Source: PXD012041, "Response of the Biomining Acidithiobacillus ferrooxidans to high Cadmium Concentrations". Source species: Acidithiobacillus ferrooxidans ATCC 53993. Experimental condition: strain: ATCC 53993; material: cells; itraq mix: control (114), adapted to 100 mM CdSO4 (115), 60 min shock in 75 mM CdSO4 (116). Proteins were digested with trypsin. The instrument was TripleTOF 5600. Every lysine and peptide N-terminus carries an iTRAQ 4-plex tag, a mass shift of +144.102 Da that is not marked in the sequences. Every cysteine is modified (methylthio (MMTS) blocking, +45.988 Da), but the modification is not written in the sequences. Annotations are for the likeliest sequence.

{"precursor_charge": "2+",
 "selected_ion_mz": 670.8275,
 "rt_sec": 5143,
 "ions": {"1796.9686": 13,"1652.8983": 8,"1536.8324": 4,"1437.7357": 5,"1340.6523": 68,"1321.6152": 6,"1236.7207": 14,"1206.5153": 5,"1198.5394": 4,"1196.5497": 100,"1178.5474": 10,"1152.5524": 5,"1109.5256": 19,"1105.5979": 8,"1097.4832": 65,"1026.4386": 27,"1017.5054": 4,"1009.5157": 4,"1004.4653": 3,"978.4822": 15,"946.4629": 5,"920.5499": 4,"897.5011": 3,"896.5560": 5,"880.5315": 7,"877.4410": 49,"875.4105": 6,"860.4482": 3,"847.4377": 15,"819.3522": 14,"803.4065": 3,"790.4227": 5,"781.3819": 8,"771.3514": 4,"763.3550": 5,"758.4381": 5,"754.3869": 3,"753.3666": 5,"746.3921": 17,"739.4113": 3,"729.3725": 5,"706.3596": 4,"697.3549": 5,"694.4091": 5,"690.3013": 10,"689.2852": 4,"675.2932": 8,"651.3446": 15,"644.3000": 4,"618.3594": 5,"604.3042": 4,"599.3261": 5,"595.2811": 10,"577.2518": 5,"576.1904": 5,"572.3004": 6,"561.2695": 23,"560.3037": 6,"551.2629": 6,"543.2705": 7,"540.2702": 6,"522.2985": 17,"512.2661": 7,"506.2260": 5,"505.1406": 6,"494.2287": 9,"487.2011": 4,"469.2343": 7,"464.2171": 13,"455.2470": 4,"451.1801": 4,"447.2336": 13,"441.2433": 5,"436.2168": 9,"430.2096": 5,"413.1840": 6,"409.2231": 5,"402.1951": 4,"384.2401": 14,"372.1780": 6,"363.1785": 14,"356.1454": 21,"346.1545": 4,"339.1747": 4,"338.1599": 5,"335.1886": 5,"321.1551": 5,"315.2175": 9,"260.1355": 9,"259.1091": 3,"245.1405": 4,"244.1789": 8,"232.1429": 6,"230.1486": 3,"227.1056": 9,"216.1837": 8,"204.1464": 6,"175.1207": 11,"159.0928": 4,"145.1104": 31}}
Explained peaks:
- cleaved tag, 145.11
- y1, 175.12
- a1, 216.18
- b1, 244.18
- b2, 315.22
- y2-NH3, 321.16
- int(PEE), 356.15
- int(EEI), 372.18
- y3, 409.22
- a3, 436.22
- b3, 464.22
- int(PEEI), 469.23
- int(CPEE), 505.14
- y4, 522.30
- int(PEEIA), 540.27
- b4, 561.27
- y5, 651.34
- b5, 690.30
- y6-NH3, 763.36
- b6, 819.35
- y7, 877.44
- y8, 1026.44
- y9, 1097.48
- precursor, 1340.65
ID: VACPEEIAYR
Confidence: 99%
Other possibilities: none found
Mods: only the fixed ones; Elemental formula: C55[13C]3H93N14[15N]O17S2; Error: +1.4 ppm; Backbone bonds with an ion: 8 of 9; Observed mass: 1339.640 Da; Residues the ladder does not order: A8-Y9